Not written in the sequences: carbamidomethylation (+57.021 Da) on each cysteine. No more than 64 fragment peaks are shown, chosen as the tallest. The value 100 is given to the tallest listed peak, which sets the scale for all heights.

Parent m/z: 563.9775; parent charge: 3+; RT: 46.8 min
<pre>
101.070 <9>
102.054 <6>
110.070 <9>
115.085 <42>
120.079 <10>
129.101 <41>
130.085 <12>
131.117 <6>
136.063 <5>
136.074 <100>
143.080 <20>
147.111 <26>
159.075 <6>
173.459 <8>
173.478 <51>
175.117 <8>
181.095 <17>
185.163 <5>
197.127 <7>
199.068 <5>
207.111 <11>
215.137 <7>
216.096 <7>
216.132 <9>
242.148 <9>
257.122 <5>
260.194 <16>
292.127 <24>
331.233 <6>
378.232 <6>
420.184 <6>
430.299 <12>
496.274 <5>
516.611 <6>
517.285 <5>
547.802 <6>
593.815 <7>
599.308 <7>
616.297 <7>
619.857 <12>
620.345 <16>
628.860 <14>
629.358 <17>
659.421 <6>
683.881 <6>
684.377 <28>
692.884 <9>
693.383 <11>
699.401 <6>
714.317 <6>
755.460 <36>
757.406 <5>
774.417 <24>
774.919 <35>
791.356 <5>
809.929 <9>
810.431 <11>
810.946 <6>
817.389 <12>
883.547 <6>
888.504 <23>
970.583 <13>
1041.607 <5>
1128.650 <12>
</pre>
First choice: AAYQQSASKPLDVALK, 0.99
PTMs: none; Chemical formula: C75H124N20O24; Calculated monoisotopic mass: 1688.9097 Da; Error: +0.6 ppm; Share of listed intensity explained: 69%; Backbone bonds with an ion: 12 of 15; Measured neutral mass: 1688.911 Da
Peaks accounted for: 136.074 is Y immonium, 115.085 is a2, 129.101 is y1-18, 755.460 is y7, 774.919 is y14^2 M+1, 684.377 is y13-17^2, 147.111 is y1, 292.127 is internal YQ, 774.417 is y14^2, 143.080 is b2, 629.358 is y12^2 M+1, 620.345 is y12-17^2, 260.194 is y2, 628.860 is y12^2, 970.583 is y9, 619.857 is y12-18^2, 430.299 is y4, 1128.650 is y11, 130.085 is y1-17, 693.383 is y13^2 M+1, 810.431 is y15^2 M+1, 101.070 is Q immonium, 216.132 is internal SK, 692.884 is y13^2, 809.929 is y15^2, 216.096 is internal QS, 331.233 is y3, 516.611 is y14^3, 683.881 is y13-18^2, 420.184 is internal YQQ, 378.232 is y7^2, 159.075 is internal SA, 883.547 is y8, 496.274 is internal PLDVA, 257.122 is internal QQ

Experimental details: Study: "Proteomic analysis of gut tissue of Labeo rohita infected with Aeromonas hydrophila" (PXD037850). The sample analysed here came from Labeo rohita. Conditions of this sample: material: intestine tissue; treatment: vehicle (PBS injection); time: 48 hours post infection. The digest was prepared with trypsin. Spectra were acquired by HCD fragmentation; the instrument was Orbitrap Fusion.